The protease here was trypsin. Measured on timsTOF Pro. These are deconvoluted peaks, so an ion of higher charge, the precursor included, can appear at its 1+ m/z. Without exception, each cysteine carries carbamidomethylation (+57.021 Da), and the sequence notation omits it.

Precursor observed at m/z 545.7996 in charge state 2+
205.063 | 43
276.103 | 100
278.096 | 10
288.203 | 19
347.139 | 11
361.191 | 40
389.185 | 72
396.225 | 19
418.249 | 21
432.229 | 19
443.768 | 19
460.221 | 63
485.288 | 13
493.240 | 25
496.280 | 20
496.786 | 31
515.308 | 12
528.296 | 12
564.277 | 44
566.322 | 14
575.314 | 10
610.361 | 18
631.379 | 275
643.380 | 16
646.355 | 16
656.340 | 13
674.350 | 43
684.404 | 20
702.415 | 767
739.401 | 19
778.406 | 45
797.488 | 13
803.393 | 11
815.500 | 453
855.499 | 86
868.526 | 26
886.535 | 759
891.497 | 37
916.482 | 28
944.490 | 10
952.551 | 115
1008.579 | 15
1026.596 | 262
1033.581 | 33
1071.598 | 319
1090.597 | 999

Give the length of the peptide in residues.
The peptide has 9 residues.

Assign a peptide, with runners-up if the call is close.
1. GM(ox)ALAK(hib)EIR: 0.90

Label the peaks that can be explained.
288.203 y2 +IR; 631.379 y4 +K(hib)E; 702.415 y5 +A; 815.500 y6 +L; 886.535 y7 +A; 443.768 y7²⁺; 1033.581 y8 +M(ox); 205.063 b2 +GM(ox); 276.103 b3 +A; 389.185 b4 +L; 460.221 b5 +A; 674.350 b6 +K(hib); 803.393 b7 +E; 916.482 b8 +I; 684.404 y5-H2O; 797.488 y6-H2O; 868.526 y7-H2O; 396.225 b5-CH4SO; 656.340 b6-H2O; 739.401 b7-CH4SO; 361.191 a4; 432.229 a5; 646.355 a6; 1090.597 prec

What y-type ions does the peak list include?
y2, y4, y5, y6, y7 and y8.

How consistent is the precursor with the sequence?
Referenced to the computed m/z of 545.7999, the error is -0.5 ppm.